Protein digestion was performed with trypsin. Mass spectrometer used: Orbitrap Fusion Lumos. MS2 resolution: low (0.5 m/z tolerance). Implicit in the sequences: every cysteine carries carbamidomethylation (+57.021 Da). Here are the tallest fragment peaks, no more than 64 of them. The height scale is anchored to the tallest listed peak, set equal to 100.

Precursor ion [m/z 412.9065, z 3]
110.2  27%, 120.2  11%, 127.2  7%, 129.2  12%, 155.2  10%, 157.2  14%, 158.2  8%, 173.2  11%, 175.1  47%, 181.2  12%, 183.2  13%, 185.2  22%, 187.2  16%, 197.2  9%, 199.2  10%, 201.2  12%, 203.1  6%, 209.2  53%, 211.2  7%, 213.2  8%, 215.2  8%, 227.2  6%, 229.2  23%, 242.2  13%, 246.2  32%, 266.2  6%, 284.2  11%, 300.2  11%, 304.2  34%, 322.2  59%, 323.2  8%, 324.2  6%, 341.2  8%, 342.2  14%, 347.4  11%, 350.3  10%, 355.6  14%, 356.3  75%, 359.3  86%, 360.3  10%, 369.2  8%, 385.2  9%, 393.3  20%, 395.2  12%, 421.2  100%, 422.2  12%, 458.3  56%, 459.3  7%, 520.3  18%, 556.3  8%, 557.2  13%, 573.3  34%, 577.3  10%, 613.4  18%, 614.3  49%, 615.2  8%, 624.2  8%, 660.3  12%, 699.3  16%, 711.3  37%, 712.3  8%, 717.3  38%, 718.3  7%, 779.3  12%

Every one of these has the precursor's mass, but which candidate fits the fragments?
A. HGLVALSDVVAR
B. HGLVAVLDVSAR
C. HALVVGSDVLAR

Answer: C (HALVVGSDVLAR).

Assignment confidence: almost certain, 99%
Fragment assignments: 175.1 = y1; 181.2 = a2; 209.2 = b2; 211.2 = b4++; 246.2 = y2; 304.2 = b3-H2O; 322.2 = b3; 341.2 = y3-H2O; 342.2 = y3-NH3; 359.3 = y3; 360.3 = y3 iso1; 393.3 = a4; 421.2 = b4; 422.2 = b4 iso1; 458.3 = y4; 459.3 = y4 iso1; 520.3 = b5; 556.3 = y5-NH3; 573.3 = y5; 577.3 = b6; 660.3 = y6; 717.3 = y7; 718.3 = y7 iso1